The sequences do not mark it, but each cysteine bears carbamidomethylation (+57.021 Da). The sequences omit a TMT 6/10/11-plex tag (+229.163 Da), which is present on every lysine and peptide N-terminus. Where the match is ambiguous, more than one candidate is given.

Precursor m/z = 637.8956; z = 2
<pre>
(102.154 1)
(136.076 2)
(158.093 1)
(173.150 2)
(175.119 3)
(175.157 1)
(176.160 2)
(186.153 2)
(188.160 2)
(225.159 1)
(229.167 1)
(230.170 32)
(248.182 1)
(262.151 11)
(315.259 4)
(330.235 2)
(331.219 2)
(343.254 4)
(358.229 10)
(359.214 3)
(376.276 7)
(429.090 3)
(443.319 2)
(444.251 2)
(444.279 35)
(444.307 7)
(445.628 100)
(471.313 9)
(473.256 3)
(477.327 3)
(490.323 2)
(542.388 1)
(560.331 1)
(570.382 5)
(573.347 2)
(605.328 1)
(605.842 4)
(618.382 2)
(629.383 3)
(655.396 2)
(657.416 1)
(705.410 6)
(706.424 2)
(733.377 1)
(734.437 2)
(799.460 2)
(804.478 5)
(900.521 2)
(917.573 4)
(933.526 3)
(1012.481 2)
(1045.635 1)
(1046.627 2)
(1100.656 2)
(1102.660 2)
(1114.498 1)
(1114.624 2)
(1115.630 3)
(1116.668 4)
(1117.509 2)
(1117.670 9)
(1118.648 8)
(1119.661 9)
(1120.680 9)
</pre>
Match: QLVSQNK (high)
Elemental formula: C50[13C]8H101N13[15N]2O16 | Matched intensity: 24% | Backbone bonds with an ion: 6 of 6 | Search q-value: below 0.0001 | Residues whose order the peaks leave open: none
Fragment matches:
ion	m/z
cleaved tag	230.170
a1	330.235
b1	358.229
y1	376.276
a2	443.319
b2	471.313
y2	490.323
a3	542.388
b3	570.382
y3	618.382
parent-NH3 2+	629.383
b4	657.416
y4	705.410
y5	804.478

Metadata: Taxonomy: Rattus norvegicus. Recorded for this sample: strain: INS-1E; material: cell lysate; medium: Krebs-Ringer bicarbonate HEPES buffer; multiplexed conditions: high glucose 16.7 mM and low glucose 2.5 mM at 5, 30 and 60 min. Proteins were proteolysed with trypsin. Spectra from LTQ Orbitrap Elite.